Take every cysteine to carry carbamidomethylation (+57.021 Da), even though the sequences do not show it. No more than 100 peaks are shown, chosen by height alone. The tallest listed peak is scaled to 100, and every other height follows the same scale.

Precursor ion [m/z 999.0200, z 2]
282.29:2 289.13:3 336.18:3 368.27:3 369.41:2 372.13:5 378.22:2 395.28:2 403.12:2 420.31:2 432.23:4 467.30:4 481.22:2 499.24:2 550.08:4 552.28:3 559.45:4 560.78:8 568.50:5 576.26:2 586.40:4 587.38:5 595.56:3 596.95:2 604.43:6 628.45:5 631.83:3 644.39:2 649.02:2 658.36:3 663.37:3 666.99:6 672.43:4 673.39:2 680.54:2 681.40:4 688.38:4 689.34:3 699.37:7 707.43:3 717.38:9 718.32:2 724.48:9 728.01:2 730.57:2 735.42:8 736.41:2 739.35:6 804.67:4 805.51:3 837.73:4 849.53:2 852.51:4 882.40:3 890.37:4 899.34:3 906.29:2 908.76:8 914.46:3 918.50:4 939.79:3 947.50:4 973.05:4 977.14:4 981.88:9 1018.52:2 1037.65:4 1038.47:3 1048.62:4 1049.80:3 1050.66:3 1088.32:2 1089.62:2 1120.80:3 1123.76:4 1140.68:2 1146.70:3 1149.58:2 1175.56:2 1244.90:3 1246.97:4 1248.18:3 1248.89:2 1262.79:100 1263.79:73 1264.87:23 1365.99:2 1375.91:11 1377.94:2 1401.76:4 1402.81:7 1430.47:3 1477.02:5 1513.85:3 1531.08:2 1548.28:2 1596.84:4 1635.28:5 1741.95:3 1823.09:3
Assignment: MSSGSATIPQEALHWLLR
Match probability: 0.99
Mods: none | Calculated monoisotopic mass: 1996.0200 Da | Precursor mass error: +2.7 ppm | Matched intensity: 47% | Protein: Uncharacterized protein (Tb11.02.3180, Q385L8) | Location: 147-164 | Species: Trypanosoma brucei | Precursor neutral mass: 1996.025 Da
What each peak is: y10+ 1262.79, y10+ isotope 1263.79, y11+ 1375.91, b8-H2O+ 717.38, y5+ 724.48, y7+ 908.76, b8+ 735.42, b7-H2O+ 604.43, y12+ 1477.02, y4+ 587.38, y8+ 1037.65, b5-H2O+ 432.23, b15+ 1596.84, b17+ 1823.09, y10-H2O+ 1244.90, y8+ isotope 1038.47, b8-H2O+ isotope 718.32, b11+ 1089.62, b8+ isotope 736.41

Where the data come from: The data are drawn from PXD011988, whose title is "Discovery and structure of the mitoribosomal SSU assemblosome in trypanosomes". Organism: Trypanosoma brucei brucei TREU927. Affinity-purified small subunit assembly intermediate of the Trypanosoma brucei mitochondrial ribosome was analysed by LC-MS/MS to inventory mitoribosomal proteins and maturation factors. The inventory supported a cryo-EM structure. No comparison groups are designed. Recorded for this sample: strain: TREU927; material: affinity-purified mitoribosomal small subunit assembly intermediate. Protease for the digest: trypsin. Mass spectrometer: LTQ Orbitrap Elite. Fragment tolerance: 0.5 m/z.